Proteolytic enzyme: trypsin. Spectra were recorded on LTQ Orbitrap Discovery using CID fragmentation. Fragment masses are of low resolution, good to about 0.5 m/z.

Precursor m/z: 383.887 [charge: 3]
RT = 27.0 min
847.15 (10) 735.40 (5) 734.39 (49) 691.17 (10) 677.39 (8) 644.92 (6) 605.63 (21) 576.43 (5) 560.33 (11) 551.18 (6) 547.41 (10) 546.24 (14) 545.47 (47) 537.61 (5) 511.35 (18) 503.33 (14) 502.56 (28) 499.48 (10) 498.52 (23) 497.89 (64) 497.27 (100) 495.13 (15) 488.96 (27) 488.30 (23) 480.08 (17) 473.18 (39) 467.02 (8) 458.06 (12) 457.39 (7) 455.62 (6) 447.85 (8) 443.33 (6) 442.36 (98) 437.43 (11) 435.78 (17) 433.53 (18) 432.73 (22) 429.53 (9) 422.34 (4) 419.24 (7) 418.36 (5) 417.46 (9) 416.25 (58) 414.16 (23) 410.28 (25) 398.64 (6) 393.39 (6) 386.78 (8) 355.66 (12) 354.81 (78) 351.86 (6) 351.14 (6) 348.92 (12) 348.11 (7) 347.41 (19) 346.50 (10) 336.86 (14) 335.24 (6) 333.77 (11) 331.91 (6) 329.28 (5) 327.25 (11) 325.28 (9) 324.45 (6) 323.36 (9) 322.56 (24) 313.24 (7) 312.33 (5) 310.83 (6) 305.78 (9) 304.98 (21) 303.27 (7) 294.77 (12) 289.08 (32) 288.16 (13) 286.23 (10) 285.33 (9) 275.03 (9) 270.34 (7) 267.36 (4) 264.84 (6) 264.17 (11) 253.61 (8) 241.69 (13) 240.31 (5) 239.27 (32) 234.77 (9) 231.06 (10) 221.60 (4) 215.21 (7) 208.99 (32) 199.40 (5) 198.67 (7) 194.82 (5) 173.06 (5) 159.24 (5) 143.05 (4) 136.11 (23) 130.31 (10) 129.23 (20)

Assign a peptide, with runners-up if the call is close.
[Carbamidomethyl]-VREYELRK
Probability correct: 0.85
Runners-up: none of these, 0.15

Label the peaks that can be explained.
- y7^2, 497.27
- b3, 442.36
- y5^2, 354.81
- y3, 416.25
- b5, 734.39
- y4, 545.47
- y3^2, 208.99
- b7^2, 502.56
- imm(Y), 136.11
- a1 or y1-H2O, 129.23
- a2 or y2-H2O, 285.33
- b2, 313.24
- b3 isotope, 443.33
- b5 isotope, 735.40

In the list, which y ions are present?
y3, y4, y5 and y7.

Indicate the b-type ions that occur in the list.
b2, b3, b5 and b7.